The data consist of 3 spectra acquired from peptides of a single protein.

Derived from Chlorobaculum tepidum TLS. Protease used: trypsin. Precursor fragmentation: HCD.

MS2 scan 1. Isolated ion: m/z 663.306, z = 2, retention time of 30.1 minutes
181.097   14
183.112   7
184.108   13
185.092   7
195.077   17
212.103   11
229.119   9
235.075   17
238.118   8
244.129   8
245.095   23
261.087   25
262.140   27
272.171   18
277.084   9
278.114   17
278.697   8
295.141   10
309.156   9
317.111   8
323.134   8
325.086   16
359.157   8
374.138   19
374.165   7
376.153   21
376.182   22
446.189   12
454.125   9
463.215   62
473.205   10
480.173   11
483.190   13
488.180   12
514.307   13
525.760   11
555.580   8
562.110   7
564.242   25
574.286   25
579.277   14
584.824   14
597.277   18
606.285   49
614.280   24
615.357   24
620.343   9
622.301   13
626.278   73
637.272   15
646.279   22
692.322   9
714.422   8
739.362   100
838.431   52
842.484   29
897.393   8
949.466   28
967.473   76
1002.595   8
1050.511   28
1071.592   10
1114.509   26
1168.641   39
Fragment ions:
y6: 739.362
y8: 967.473
y5: 626.278
y4: 463.215
y7: 838.431
y10++: 606.285
y8-H2O: 949.466
y9-CH4SO: 1050.511
y2: 262.140
y9: 1114.509
y10-CH4SO++: 574.286
int. PM(+15.99): 245.095
y3: 376.182
int. M(+15.99)EV: 376.153
int. PM(+15.99)E: 374.138
y10-H2O++: 597.277
b2-NH3: 195.077
a2: 184.108
y4-NH3: 446.189
b4: 488.180
int. YSND: 480.173
b2: 212.103
b3-CH4SO: 295.141
int. PM(+15.99)EV: 473.205
int. M(+15.99)E: 277.084
int. EV: 229.119
y3-NH3: 359.157
int. SND: 317.111
y2-H2O: 244.129
Likeliest peptide: NPM(+15.99)EVLYSNDK [0.99]
Likely also present: M(+15.99)SSLGQGAAPASAGAVTGGKPR [z=3] - b2 235.075, y2 272.171, y5 514.307, y6 615.357, y7 714.422, y9 842.484, y12 1071.592, y13 1168.641

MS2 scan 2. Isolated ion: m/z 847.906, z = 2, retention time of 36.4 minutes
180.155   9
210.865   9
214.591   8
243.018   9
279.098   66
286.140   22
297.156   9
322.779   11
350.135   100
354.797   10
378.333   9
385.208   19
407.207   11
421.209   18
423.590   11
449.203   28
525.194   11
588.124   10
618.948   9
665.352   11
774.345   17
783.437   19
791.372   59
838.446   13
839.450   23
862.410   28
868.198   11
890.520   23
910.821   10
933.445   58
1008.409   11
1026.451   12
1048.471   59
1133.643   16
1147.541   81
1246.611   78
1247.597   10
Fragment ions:
b3: 350.135
y11: 1147.541
y12: 1246.611
b2: 279.098
y10: 1048.471
y7: 791.372
y9: 933.445
b4: 449.203
y8: 862.410
int. DAV: 286.140
int. DAVV: 385.208
a4: 421.209
y7-NH3: 774.345
y3: 407.207
Likeliest peptide: YDAVVVDAAPTGETMR [0.99]

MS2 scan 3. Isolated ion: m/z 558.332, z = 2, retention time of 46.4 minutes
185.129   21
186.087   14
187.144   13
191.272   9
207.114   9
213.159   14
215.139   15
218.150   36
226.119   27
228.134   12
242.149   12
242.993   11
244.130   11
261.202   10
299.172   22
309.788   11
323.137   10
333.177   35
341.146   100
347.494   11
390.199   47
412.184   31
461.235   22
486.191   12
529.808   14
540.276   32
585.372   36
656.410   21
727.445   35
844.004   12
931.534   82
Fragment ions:
y9: 931.534
y5: 585.372
y7: 727.445
y6: 656.410
b2: 185.129
b3: 242.149
Likeliest peptide: AIGFAAPLLSR [0.99]

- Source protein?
  arsenite-transporting ATPase (CT1939, Q8KB52).

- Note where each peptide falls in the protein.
  YDAVVVDAAPTGETMR (125-140), AIGFAAPLLSR (162-172), NPMEVLYSNDK (302-312).

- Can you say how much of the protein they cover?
  Of the 384 residues in the protein, the peptides cover 38, or 10%.